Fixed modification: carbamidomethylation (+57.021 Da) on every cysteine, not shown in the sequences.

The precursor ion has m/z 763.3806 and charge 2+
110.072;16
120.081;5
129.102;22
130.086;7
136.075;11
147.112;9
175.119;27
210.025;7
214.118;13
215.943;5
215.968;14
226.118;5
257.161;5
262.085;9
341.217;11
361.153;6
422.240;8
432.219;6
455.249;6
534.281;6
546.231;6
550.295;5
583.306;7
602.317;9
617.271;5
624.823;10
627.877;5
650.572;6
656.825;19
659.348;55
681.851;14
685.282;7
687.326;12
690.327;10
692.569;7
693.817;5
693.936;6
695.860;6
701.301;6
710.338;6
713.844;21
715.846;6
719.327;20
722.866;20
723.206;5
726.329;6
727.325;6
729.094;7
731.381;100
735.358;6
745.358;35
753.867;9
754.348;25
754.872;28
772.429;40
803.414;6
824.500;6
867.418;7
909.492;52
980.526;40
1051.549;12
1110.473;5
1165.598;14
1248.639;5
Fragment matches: 175.119 [y1 +R]; 432.219 [y3 +QE]; 602.317 [y5 +GL]; 659.348 [y6 +G]; 772.429 [y7 +L]; 909.492 [y8 +H]; 455.249 [y8^2+]; 980.526 [y9 +A]; 1051.549 [y10 +A]; 1165.598 [y11 +N]; 583.306 [y11^2+]; 656.825 [y12^2+ +M(+15.99)]; 713.844 [y13^2+ +N]; 214.118 [b2 +VN]; 361.153 [b3 +M(+15.99)]; 546.231 [b5 +NA]; 617.271 [b6 +A]; 867.418 [b8 +HL]; 1248.639 [y12-CH4SO]; 624.823 [y12-CH4SO^2+]; 690.327 [b7-CH4SO]; 803.414 [b8-CH4SO]; 731.381 [precursor-CH4SO^2+]; 754.872 [precursor-NH3^2+]; 262.085 [int. NM(+15.99)]; 341.217 [int. LGGL]; 110.072 [immonium H]
Matches: {"VNM(+15.99)NAAHLGGLQER": "99%"}
Modifications: oxidation on M3
Elemental formula: C62H104N22O21S
Theoretical neutral mass: 1524.7467 Da
Intensity explained: 61%
Bond coverage: 11 of 13
Taxon: Mus musculus
Neutral mass: 1524.747 Da

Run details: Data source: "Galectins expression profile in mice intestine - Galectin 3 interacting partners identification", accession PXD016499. Sample source (organism): Mus musculus. Conditions of this sample: strain: C57BL/6; material: jejunum enterocytes. For digestion, trypsin was used. Fragmentation | HCD.